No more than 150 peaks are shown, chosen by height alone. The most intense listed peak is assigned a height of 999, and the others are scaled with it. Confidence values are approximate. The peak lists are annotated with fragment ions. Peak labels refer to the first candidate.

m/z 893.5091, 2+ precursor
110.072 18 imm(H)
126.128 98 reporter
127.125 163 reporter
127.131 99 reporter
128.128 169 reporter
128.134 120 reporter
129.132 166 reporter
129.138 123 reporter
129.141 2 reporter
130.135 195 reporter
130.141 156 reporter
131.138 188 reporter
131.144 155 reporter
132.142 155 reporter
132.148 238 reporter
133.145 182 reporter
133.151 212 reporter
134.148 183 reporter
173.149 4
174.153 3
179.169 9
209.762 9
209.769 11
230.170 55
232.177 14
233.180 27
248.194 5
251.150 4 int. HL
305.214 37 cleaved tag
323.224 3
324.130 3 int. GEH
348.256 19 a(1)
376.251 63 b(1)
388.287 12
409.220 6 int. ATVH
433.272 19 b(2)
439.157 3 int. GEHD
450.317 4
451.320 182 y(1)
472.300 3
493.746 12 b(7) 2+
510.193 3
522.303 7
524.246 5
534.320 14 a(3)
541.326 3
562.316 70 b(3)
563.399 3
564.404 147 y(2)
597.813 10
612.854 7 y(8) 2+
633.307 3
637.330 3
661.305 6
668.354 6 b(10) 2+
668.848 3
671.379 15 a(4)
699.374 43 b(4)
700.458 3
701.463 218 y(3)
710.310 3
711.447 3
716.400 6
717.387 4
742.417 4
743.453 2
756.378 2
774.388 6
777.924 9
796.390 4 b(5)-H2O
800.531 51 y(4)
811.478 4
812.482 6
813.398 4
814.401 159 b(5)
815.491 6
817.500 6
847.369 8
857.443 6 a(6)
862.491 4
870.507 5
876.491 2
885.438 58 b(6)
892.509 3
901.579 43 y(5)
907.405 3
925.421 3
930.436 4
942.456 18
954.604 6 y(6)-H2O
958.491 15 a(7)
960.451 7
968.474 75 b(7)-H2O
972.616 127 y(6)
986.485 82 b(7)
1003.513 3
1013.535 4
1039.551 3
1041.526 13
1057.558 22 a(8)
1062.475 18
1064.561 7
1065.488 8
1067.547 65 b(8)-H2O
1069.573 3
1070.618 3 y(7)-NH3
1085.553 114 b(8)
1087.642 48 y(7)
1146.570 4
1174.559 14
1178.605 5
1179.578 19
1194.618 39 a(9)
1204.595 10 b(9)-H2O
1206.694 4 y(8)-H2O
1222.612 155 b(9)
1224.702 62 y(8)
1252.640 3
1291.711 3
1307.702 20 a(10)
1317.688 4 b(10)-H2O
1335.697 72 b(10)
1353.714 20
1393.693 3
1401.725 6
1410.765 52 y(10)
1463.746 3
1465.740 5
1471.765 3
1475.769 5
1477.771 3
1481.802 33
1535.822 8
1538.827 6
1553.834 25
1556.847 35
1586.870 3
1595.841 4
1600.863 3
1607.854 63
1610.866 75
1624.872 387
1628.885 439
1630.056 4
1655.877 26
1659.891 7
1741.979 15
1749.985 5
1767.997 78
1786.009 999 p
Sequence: [TMTpro]-AGEHDATVHLK[TMTpro]
ID confidence: 0.99
Runners-up: nothing close
Elemental formula: C66[13C]14H130N18[15N]4O23
Theoretical neutral mass: 1785.0030 Da
Precursor error: +0.3 ppm
Protein: Neural cell adhesion molecule 1 (NCAM1, A0A9F5MQT0)
Species: Python bivittatus
Observed mass: 1785.004 Da
Order taken from the database: none

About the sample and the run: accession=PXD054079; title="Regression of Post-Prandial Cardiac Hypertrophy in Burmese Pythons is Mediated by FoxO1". In terms of species, the sample is from Python bivittatus. Sample conditions: material: heart ventricle tissue; mixed: pooled feeding timepoints (TMT multiplex). Enzyme: trypsin. Spectra from Q Exactive HF-X. Note that fragments of known charge are reported as if singly charged.